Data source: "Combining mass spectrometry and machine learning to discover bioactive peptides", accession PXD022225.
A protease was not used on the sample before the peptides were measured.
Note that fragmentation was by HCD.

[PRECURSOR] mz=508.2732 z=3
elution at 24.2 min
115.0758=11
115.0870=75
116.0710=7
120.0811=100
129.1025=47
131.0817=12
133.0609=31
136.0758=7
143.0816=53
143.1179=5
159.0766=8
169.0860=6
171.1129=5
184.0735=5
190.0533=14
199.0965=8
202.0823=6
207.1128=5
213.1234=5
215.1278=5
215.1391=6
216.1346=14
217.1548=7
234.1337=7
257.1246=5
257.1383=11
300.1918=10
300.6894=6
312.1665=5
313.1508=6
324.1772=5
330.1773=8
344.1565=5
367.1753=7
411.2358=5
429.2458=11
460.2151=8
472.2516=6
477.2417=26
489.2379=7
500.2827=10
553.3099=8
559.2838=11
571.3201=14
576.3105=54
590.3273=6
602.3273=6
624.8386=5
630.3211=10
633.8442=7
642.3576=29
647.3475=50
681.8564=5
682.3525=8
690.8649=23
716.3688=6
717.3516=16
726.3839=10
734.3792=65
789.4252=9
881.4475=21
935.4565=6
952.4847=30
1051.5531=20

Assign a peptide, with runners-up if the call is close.
AANSKVAFSAVRSTN
Match confidence: confident, 99%

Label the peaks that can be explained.
y1 133.0609; y4 477.2417; y5 576.3105; y6 647.3475; y6++ 324.1772; y7 734.3792; y8 881.4475; y9 952.4847; y10 1051.5531; y11++ 590.3273; y12++ 633.8442; y13++ 690.8649; y14++ 726.3839; b2 143.0816; b3 257.1246; b4 344.1565; b5 472.2516; b6 571.3201; b7 642.3576; b8 789.4252; y4-NH3 460.2151; y5-NH3 559.2838; y6-NH3 630.3211; y7-H2O 716.3688; y7-NH3 717.3516; y9-NH3 935.4565; y12-H2O++ 624.8386; y13-H2O++ 681.8564; y13-NH3++ 682.3525; b6-H2O 553.3099; a2 115.0870; int SA-CO 131.0817; int VA-CO 143.1179; int SA 159.0766; int VA 171.1129; int NS-H2O 184.0735; int NS 202.0823; int SK 216.1346; int NSK-H2O 312.1665; int NSK 330.1773; int NSKV 429.2458; immonium F 120.0811

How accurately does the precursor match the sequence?
The calculated value is m/z 508.2706, and the resulting error is +5.1 ppm.

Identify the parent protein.
Cerebellin-4 (Cbln4, Q8BME9), residues 63 to 77.

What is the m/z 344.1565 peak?
The ion b4 accounts for m/z 344.1565: the first 4 residues (AANS), charge 1+.